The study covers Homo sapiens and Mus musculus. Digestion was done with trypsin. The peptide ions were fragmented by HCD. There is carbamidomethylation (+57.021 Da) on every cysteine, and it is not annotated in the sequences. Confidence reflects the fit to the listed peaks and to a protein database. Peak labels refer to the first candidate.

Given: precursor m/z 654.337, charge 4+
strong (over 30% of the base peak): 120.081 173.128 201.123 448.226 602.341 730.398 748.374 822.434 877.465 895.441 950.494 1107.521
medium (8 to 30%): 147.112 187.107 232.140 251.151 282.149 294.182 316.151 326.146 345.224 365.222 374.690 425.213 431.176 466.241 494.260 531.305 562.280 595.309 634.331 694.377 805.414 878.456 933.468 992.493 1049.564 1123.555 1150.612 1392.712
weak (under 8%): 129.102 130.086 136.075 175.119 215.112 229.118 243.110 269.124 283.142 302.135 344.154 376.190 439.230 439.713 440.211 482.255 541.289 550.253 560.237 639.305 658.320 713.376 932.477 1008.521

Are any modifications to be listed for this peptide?
No, none to report.

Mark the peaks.
* 147.11 = y1
* 294.18 = y2
* 365.22 = y3
* 494.26 = y4
* 595.31 = y5
* 694.38 = y6
* 822.43 = y7
* 950.49 = y8
* 1049.56 = y9
* 1150.61 = y10
* 1392.71 = y14
* 251.15 = b2
* 466.24 = b5
* 282.15 = b6++
* 634.33 = b7
* 748.37 = b8
* 374.69 = b8++
* 895.44 = b9
* 448.23 = b9++
* 1008.52 = b10
* 1123.56 = b11
* 562.28 = b11++
* 129.10 = y1-H2O
* 130.09 = y1-NH3
* 805.41 = y7-NH3
* 932.48 = y8-H2O
* 933.47 = y8-NH3
* 439.71 = b9-NH3++
* 173.13 = internal TV-CO
* 201.12 = internal TV
* 229.12 = internal LD
* 243.11 = internal GGGA
* 283.14 = internal PAN
* 302.14 = internal TEA
* 376.19 = internal FLD
* 658.32 = internal PANFLD
* 120.08 = immonium F

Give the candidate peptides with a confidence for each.
LHGGTPANFLDVGGGATVQQVTEAFK
Confidence: very strong

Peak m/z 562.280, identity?
The ion b11++ gives the peak at m/z 562.280; it corresponds to the first 11 residues (LHGGTPANFLD), charge 2+.